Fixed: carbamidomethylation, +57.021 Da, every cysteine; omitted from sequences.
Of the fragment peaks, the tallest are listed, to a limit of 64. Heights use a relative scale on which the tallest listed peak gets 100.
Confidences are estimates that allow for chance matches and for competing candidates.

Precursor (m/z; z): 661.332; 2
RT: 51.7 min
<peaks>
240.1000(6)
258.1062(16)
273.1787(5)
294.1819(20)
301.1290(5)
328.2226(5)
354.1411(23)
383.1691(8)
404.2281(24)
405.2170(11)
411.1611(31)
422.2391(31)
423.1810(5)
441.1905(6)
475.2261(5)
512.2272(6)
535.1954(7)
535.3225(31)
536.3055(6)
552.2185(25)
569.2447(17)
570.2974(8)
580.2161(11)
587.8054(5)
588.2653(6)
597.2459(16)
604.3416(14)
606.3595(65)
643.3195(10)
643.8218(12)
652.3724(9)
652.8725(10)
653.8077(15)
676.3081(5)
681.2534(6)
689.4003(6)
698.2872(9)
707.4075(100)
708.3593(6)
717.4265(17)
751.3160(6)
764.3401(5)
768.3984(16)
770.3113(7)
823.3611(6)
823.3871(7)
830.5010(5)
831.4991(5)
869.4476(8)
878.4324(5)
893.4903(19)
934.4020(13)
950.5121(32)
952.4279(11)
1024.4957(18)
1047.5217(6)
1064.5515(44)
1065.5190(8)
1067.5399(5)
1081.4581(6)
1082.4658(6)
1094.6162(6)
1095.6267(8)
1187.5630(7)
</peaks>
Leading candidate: EQNGWTAIQFK
Conf.: 0.50
Also possible: EQNGWTALQFK (0.50)
These differ only by I and L, which have the same mass.
Precursor neutral mass: 1320.649 Da
Annotation for the leading candidate:
240.1000	b2-H2O
258.1062	b2
294.1819	y2
354.1411	b3-H2O
404.2281	y3-H2O
405.2170	y3-NH3
411.1611	b4-H2O
422.2391	y3
535.3225	y4
587.8054	y10-H2O 2+
597.2459	b5-H2O
606.3595	y5
689.4003	y6-H2O
698.2872	b6-H2O
707.4075	y6
770.3113	b7-NH3
893.4903	y7
950.5121	y8
1047.5217	y9-NH3
1064.5515	y9

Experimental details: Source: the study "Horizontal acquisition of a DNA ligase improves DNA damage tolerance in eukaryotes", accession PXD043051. organism=Adineta vaga. Enzymatic digestion was performed using trypsin. The instrument used was timsTOF Pro.